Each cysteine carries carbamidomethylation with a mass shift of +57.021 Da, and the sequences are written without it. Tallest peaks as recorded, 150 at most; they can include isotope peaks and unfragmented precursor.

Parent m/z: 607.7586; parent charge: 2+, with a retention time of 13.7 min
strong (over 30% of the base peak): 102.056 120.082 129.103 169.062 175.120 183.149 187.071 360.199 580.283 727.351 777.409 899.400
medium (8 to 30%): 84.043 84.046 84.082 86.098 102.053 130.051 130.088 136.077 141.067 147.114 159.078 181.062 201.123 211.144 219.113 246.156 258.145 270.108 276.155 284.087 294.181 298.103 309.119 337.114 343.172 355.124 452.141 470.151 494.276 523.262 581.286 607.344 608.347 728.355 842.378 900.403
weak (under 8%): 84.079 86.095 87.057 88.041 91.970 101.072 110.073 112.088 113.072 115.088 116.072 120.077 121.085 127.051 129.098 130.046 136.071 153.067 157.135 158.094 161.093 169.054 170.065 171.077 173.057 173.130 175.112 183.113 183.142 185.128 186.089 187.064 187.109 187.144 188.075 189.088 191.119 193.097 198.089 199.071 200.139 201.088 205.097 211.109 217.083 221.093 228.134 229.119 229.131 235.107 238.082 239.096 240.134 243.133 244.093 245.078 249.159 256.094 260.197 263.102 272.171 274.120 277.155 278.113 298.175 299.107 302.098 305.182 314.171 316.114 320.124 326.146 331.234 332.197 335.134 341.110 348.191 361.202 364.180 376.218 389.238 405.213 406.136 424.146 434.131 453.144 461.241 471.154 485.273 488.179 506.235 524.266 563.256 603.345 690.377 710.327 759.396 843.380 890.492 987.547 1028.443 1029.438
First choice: EGEGDFGYNAR [99%]
Elemental formula: C51H71N15O20 | Precursor mass error: +2.2 ppm | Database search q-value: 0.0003 | Residues whose order the peaks leave open: E1-G2
Peak assignments: [(175.120, "y1"), (246.156, "y2"), (360.199, "y3"), (523.262, "y4"), (580.283, "y5"), (727.351, "y6"), (364.180, "y6^2+"), (842.378, "y7"), (899.400, "y8"), (1028.443, "y9"), (187.071, "b2"), (316.114, "b3"), (158.094, "y1-NH3"), (229.131, "y2-NH3"), (343.172, "y3-NH3"), (506.235, "y4-NH3"), (563.256, "y5-NH3"), (710.327, "y6-NH3"), (169.062, "b2-H2O"), (298.103, "b3-H2O"), (355.124, "b4-H2O"), (470.151, "b5-H2O"), (102.056, "a1"), (159.078, "a2"), (173.057, "internal GD"), (186.089, "internal NA"), (193.097, "internal GY-CO"), (205.097, "internal FG"), (221.093, "internal GY"), (235.107, "internal DF-CO"), (244.093, "internal GEG"), (263.102, "internal DF"), (278.113, "internal YN"), (284.087, "internal EGD-H2O"), (302.098, "internal EGD"), (320.124, "internal GDF"), (335.134, "internal GYN"), (84.043, "imm(E-H2O)"), (87.057, "imm(N)"), (88.041, "imm(D)"), (112.088, "imm(R-NH3)"), (120.082, "imm(F)"), (136.077, "imm(Y)"), (121.085, "imm(F) iso1"), (170.065, "b2-H2O iso1"), (188.075, "b2 iso1"), (299.107, "b3-H2O iso1"), (361.202, "y3 iso1"), (471.154, "b5-H2O iso1"), (524.266, "y4 iso1"), (581.286, "y5 iso1"), (728.355, "y6 iso1"), (843.380, "y7 iso1"), (900.403, "y8 iso1"), (1029.438, "y9 iso1")]

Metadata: The enzyme used for digestion was trypsin. Fragmentation was carried out by HCD, with Q Exactive as the instrument.